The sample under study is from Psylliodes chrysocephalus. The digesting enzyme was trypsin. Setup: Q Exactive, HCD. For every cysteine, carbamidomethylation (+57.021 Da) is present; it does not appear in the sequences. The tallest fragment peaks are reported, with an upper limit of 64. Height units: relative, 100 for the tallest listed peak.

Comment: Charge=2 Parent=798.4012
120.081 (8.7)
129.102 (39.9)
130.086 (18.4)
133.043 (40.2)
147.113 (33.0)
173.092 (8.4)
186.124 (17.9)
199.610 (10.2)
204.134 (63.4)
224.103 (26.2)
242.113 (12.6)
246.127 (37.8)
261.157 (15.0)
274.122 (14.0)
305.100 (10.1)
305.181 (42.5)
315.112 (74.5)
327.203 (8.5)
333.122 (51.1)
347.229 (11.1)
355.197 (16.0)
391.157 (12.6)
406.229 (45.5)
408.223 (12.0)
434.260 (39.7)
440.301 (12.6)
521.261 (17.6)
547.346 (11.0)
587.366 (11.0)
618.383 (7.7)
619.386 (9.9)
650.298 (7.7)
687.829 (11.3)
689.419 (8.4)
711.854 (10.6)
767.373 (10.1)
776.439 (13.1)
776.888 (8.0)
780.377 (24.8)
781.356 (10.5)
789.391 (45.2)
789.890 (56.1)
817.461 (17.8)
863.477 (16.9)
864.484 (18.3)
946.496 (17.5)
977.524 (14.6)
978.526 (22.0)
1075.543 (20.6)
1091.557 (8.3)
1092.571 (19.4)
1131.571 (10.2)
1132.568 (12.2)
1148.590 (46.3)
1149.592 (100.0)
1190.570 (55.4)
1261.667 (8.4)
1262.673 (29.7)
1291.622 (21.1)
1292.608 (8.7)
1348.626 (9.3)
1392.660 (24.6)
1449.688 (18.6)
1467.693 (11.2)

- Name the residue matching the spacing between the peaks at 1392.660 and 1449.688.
  Observed 57.028, residue mass 57.021, matched to glycine (G).

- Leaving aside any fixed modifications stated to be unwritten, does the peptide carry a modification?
  No, none.

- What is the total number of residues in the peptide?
  Residues: 14.

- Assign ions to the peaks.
  y1+ at 147.11, y2+ at 204.13, y3+ at 305.18, y4+ at 406.23, y5+ at 521.26, y6+ at 650.30, b4+ at 440.30, b5+ at 587.37, b7+ at 817.46, b8+ at 946.50, b9+ at 1075.54, b10+ at 1190.57, b11+ at 1291.62, b12+ at 1392.66, b13+ at 1449.69, y1-H2O+ at 129.10, y1-NH3+ at 130.09, y2-H2O+ at 186.12, b12-H2O++ at 687.83, prec-H2O++ at 789.39, prec-NH3++ at 789.89, imm. F at 120.08

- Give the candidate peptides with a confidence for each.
  RIGIFTEEEDTTGK (99%)

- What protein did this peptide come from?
  Calcium-transporting ATPase (PSYICH_LOCUS15424, A0A9P0DBF1), residues 637 to 650.

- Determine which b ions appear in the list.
  b4, b5, b7, b8, b9, b10, b11, b12 and b13.

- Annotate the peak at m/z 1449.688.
  The ion observed at m/z 1449.688 is b13+. It represents the first 13 residues (RIGIFTEEEDTTG), charge 1+.

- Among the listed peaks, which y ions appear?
  y1, y2, y3, y4, y5 and y6.